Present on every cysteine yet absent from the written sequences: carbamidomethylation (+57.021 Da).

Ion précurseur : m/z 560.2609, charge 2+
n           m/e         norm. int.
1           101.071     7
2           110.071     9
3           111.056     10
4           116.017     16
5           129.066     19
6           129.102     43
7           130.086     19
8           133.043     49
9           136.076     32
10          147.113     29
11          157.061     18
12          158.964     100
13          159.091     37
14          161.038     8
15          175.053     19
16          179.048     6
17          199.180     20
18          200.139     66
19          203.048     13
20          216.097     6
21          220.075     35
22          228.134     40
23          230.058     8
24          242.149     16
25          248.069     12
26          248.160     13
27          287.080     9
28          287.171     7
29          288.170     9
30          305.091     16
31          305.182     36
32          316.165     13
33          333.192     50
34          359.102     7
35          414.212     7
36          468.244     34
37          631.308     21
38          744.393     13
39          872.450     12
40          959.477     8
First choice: CSGALYYGTK
Certainty: 0.99
Mods: only the fixed ones | Matched intensity: 47% | Bonds covered: 9 of 9 | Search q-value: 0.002 | From protein: Inter-alpha-trypsin inhibitor heavy chain H2 (Itih2, Q61703) | Species: Mus musculus | Neutral mass: 1118.507 Da | Specificity: one end was not made by the enzyme
Peak identities:
129.102 → y1-18
130.086 → y1-17
133.043 → a1
136.076 → imm(Y)
147.113 → y1
216.097 → internal SGA
220.075 → a2
230.058 → b2-18
242.149 → internal GAL
248.069 → b2
248.160 → y2
287.080 → b3-18
287.171 → y3-18
305.091 → b3
305.182 → y3
468.244 → y4
631.308 → y5
744.393 → y6
872.450 → y8
959.477 → y9

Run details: Biological source: Mus musculus. The study used heparin affinity proteomics to identify heparin-binding proteins in pancreas and plasma of normal mice and mice with caerulein-induced acute pancreatitis. This dataset covers the heparin-bound fraction of plasma from normal mice and mice with acute pancreatitis. Sample conditions: strain: CD1; material: plasma; extract: heparin-bound fraction; health: normal pancreas. Digestion was done with trypsin. Acquisition was done on Q Exactive.